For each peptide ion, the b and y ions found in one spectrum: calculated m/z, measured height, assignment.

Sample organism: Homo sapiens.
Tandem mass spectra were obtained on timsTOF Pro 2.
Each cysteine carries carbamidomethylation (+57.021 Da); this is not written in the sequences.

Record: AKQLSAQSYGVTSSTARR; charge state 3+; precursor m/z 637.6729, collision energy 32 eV
peak 328.20 / 71 b(3);
peak 441.28 / 35 b(4);
peak 467.76 / 17 y(9)++;
peak 528.31 / 19 b(5);
peak 592.80 / 89 y(11)++;
peak 599.35 / 62 b(6);
peak 656.83 / 87 y(12)++;
peak 677.37 / 81 y(6);
peak 692.35 / 68 y(13)++;
peak 727.41 / 17 b(7);
peak 735.87 / 78 y(14)++;
peak 792.41 / 100 y(15)++;
peak 856.44 / 73 y(16)++;
peak 934.51 / 73 y(9)

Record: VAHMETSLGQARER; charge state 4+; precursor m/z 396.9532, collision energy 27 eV
peak 304.16 / 100 y(2);
peak 308.17 / 31 b(3);
peak 358.69 / 66 y(6)++;
peak 415.24 / 33 y(7)++;
peak 439.21 / 34 b(4);
peak 458.75 / 70 y(8)++;
peak 460.26 / 40 y(3);
peak 509.28 / 17 y(9)++;
peak 531.30 / 31 y(4);
peak 568.25 / 77 b(5);
peak 573.80 / 97 y(10)++;
peak 639.32 / 77 y(11)++;
peak 641.32 / 31 b(12)++;
peak 716.38 / 30 y(6);
peak 829.46 / 73 y(7);
peak 916.50 / 40 y(8)

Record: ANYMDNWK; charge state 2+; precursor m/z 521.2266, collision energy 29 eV
peak 333.19 / 49 y(2);
peak 447.24 / 71 y(3);
peak 562.26 / 100 y(4);
peak 693.30 / 48 y(5);
peak 856.37 / 76 y(6);
peak 970.41 / 23 y(7)

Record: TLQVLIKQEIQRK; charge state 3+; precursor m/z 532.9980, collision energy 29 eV
peak 215.14 / 62 b(2);
peak 401.23 / 32 y(6)++;
peak 431.27 / 14 y(3);
peak 442.27 / 25 b(4);
peak 465.28 / 71 y(7)++;
peak 521.82 / 35 y(8)++;
peak 544.36 / 68 y(4);
peak 578.36 / 72 y(9)++;
peak 627.90 / 100 y(10)++;
peak 673.40 / 16 y(5);
peak 691.93 / 80 y(11)++;
peak 801.46 / 16 y(6);
peak 1042.64 / 36 y(8);
peak 1155.72 / 16 y(9);
peak 1254.79 / 90 y(10)

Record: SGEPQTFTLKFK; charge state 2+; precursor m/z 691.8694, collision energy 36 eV
peak 274.10 / 73 b(3);
peak 294.18 / 40 y(2);
peak 371.16 / 29 b(4);
peak 422.28 / 29 y(3);
peak 535.36 / 28 y(4);
peak 636.41 / 77 y(5);
peak 783.48 / 13 y(6);
peak 848.38 / 37 b(8);
peak 884.52 / 58 y(7);
peak 1012.58 / 13 y(8);
peak 1109.64 / 100 y(9)